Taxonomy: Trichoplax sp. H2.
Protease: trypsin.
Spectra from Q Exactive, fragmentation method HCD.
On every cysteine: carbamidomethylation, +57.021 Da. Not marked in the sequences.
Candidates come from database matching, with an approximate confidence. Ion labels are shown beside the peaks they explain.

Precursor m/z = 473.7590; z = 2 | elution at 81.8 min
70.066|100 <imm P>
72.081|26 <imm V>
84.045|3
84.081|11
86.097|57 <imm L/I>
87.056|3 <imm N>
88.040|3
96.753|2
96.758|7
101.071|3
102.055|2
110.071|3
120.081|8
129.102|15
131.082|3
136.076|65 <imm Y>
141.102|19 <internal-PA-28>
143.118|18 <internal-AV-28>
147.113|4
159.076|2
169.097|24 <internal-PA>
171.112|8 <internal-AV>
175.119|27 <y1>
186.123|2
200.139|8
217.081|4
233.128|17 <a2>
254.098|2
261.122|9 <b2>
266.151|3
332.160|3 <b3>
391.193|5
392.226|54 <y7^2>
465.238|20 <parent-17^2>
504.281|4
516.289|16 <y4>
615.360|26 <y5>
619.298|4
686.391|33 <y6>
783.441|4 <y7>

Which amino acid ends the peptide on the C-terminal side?
Arginine, symbol R.

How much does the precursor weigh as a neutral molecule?
A neutral mass of 945.503 Da follows from (m/z − 1.00728) × 2.

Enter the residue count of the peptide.
The peptide has 8 residues.

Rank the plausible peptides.
1. YPAVNNIR (almost certain)

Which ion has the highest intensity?
It is imm P at m/z 70.066: the immonium ion of proline.

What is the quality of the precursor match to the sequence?
From the calculated m/z, 473.7589, an error of +0.2 ppm follows.

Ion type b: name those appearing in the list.
b2 and b3.